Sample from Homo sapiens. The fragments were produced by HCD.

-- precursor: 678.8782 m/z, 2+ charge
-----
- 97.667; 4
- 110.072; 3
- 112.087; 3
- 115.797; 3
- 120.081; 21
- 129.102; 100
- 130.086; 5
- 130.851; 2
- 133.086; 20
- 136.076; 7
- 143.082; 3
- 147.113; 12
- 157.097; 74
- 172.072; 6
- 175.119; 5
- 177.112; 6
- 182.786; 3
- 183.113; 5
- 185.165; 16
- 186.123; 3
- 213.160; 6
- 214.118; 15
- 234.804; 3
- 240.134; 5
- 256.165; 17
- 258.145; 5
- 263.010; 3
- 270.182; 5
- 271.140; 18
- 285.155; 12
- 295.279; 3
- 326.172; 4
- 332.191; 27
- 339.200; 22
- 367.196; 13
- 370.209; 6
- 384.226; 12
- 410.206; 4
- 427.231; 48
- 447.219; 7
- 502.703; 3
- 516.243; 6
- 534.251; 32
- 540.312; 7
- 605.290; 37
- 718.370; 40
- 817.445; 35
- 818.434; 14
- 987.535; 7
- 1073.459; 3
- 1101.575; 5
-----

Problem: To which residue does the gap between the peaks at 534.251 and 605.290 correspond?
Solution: The match is alanine (A): gap 71.039, residue mass 71.037.

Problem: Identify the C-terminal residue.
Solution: The residue is lysine (K).

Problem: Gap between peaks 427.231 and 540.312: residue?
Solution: The gap equals 113.081 and corresponds to leucine or isoleucine (L/I), which has a residue mass of 113.084.

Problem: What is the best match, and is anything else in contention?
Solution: (+43.01)-IVNGLVLASDGQK
ID confidence: 0.99
Other candidates: none

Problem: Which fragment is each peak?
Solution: 147.113 [y1 +K], 332.191 [y3 +GQ], 447.219 [y4 +D], 534.251 [y5 +S], 605.290 [y6 +A], 718.370 [y7 +L], 817.445 [y8 +V], 987.535 [y10 +GL], 1101.575 [y11 +N], 157.097 [b1 +(+43.01)-I], 256.165 [b2 +V], 370.209 [b3 +N], 427.231 [b4 +G], 540.312 [b5 +L], 130.086 [y1-NH3], 258.145 [y2-NH3], 516.243 [y5-H2O], 410.206 [b4-NH3], 129.102 [a1], 172.072 [internal NG], 185.165 [internal LV-CO], 186.123 [internal VN-CO], 213.160 [internal LV], 214.118 [internal VN], 270.182 [internal GLV], 271.140 [internal VNG], 285.155 [internal NGL], 384.226 [internal VNGL]

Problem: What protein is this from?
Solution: Isoleucine--tRNA ligase, cytoplasmic (IARS1, P41252), residues 588 to 600.

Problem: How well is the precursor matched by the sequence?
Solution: Computed m/z 678.8777, giving +0.7 ppm error.

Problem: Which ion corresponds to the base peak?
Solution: Identity of m/z 129.102: a1 - the first residue (I), charge 1+, minus CO.